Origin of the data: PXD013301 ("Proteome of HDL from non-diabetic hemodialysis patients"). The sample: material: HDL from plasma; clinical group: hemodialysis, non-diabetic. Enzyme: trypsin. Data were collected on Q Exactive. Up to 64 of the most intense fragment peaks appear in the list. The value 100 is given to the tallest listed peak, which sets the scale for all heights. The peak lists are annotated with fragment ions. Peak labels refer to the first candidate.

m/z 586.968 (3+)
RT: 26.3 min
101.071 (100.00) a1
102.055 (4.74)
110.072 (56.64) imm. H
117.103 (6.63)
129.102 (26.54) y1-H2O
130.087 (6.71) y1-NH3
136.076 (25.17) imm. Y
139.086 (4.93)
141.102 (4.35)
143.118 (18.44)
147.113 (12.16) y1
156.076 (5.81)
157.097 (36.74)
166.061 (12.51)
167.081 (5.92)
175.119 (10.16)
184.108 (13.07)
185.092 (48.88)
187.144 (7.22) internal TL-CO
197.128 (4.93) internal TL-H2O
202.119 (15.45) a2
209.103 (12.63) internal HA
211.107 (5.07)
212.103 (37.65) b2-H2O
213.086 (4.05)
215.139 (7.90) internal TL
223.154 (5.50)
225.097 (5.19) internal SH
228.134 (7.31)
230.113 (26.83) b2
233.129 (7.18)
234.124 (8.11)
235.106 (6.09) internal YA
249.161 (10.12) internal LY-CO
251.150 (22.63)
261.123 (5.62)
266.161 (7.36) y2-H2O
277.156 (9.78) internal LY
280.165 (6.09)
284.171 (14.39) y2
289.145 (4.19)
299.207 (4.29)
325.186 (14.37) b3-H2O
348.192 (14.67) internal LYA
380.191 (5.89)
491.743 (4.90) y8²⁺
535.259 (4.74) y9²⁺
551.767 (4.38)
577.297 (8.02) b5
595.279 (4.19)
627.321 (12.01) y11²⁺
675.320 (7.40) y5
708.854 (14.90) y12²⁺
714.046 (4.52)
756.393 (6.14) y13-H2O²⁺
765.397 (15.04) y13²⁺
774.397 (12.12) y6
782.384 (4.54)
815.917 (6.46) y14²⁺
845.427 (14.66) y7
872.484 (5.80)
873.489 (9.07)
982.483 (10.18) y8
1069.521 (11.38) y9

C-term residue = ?
The residue is lysine (K).

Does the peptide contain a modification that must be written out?
Yes, report carbamidomethylation on the N-terminus.

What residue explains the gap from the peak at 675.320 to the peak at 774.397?
The residue mass of valine (V) is 99.068, which matches the gap of 99.077.

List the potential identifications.
(cam)-ATLYALSHAVNNYHK (highly likely, 85%); alternatively another sequence or form (less likely, 15%)

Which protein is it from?
Apolipoprotein B-100 (APOB, P04114), residues 440 to 454.